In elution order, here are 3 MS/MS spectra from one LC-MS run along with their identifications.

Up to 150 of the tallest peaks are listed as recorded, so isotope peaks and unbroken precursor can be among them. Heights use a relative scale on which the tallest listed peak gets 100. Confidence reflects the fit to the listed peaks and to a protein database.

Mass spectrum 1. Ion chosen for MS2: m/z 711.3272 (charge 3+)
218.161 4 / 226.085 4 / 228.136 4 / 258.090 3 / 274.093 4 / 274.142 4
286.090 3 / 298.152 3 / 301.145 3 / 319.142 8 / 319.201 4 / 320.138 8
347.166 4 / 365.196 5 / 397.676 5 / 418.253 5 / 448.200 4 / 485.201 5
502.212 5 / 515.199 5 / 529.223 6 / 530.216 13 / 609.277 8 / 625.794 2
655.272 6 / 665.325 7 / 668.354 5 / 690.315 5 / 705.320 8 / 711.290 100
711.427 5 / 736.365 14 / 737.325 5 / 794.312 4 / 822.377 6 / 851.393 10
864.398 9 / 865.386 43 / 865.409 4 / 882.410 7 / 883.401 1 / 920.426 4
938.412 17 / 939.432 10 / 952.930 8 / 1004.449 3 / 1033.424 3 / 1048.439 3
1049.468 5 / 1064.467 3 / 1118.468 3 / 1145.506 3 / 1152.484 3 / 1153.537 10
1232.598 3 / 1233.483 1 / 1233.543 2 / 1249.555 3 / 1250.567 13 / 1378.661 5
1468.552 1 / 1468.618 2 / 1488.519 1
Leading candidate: QVSSSHQGAPSQSDASC(cam)VTAK
Assignment confidence: probable, 90%
Not ruled out: nothing close
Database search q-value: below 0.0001
Protein match: Filamin A (flna, A0A8C7P4Z3)
Residues: 2489-2509
Measured neutral mass: 2130.960 Da
What each peak is: {"319.20": "y3", "665.33": "y6", "736.37": "y7", "851.39": "y8", "938.41": "y9", "1153.54": "y11", "1250.57": "y12", "625.79": "y12²⁺", "822.38": "y16²⁺", "952.93": "y19²⁺", "228.14": "b2", "882.41": "b9", "920.43": "y9-H2O", "1233.54": "y12-NH3", "609.28": "b6-NH3", "737.33": "b7-NH3", "397.68": "b8-NH3²⁺", "864.40": "b9-H2O", "865.39": "b9-NH3", "1049.47": "b11-NH3", "705.32": "p-H2O³⁺", "274.14": "internal VSS", "865.41": "b9-H2O isotope"}

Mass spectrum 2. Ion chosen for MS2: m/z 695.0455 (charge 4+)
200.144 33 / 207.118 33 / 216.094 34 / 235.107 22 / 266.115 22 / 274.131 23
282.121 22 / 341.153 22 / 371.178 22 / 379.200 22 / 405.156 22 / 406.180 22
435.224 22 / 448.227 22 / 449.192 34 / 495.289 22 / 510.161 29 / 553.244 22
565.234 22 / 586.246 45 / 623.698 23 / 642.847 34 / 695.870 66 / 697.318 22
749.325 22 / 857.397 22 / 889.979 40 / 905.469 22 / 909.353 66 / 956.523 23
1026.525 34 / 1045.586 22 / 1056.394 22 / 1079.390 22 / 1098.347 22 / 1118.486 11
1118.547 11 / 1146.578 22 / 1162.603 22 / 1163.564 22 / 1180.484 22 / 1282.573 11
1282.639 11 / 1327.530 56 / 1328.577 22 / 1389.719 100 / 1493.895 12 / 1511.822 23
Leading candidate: GLAYC(cam)ETHYNQLFGDVC(cam)YHC(cam)NR
Assignment confidence: probable, 90%
Not ruled out: nothing close
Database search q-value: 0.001
Measured neutral mass: 2776.153 Da
What each peak is: {"449.19": "y3", "586.25": "y4", "749.33": "y5", "909.35": "y6", "1180.48": "y9", "1327.53": "y10", "565.23": "b5"}

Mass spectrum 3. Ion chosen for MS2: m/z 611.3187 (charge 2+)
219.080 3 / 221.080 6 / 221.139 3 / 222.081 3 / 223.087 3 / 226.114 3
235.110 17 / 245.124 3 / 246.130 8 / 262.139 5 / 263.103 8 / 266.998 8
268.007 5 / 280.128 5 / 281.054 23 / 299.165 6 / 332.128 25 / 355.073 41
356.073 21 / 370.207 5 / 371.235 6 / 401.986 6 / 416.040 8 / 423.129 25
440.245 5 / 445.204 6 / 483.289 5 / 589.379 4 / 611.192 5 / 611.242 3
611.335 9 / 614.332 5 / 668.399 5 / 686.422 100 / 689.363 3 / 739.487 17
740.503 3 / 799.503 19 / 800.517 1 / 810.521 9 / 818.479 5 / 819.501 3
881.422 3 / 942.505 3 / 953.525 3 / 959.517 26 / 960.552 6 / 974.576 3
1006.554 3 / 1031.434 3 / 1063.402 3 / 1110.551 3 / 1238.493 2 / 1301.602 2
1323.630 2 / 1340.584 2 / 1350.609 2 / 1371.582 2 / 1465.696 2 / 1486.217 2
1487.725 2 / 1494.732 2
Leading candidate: DFC(cam)LPLTISR
Assignment confidence: probable, 90%
Not ruled out: nothing close
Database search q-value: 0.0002
Measured neutral mass: 1220.623 Da
What each peak is: {"686.42": "y6", "799.50": "y7", "959.52": "y8", "263.10": "b2", "423.13": "b3", "245.12": "y2-NH3", "668.40": "y6-H2O", "942.51": "y8-NH3", "235.11": "a2"}

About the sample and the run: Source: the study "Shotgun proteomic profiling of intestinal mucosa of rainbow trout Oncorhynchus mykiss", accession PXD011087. The analysed material came from Oncorhynchus mykiss. The sample: material: posterior intestinal mucosa; treatment: mock exposure (sterile tryptic soya broth); time: 3 days post exposure; extract: FASP tryptic digest. Proteolytic enzyme: trypsin. Measurements were performed with TripleTOF 5600 as the instrument.